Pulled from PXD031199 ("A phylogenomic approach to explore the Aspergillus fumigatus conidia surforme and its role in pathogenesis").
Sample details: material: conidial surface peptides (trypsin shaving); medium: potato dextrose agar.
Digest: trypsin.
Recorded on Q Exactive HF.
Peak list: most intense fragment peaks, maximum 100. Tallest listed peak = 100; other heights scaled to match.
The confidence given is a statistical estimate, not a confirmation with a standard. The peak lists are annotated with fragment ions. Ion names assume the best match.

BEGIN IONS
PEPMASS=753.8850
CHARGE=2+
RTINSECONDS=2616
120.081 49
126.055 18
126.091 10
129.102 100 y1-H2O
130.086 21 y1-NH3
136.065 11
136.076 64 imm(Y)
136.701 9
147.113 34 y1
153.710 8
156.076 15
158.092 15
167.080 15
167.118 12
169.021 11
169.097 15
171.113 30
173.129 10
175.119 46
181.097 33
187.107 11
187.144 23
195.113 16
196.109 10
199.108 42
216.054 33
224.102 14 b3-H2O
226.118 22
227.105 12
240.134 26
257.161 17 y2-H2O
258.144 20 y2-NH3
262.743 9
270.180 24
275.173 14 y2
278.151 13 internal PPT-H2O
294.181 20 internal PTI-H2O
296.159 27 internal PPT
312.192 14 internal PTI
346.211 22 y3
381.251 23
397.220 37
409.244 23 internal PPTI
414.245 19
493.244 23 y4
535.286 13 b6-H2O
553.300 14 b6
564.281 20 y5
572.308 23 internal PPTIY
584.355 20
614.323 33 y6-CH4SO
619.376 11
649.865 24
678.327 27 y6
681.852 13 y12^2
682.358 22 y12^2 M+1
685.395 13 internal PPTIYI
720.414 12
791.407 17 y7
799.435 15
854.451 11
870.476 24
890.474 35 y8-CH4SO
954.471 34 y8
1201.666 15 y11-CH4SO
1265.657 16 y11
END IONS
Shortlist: {"GSPPTIYINAM(ox)AQK": "99%"}
Modifications: oxidation on M11
Formula: C66H107N17O21S
Error: +0.4 ppm
Bonds covered: 10 of 13
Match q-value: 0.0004
From protein: GMC oxidoreductase, putative (AFUA_3G08070, Q4WX34)
Protein positions: 275-288
Neutral mass: 1505.755 Da
Termini: one end was not made by the enzyme
Stretches of unproven order: G1-S2, P4-I6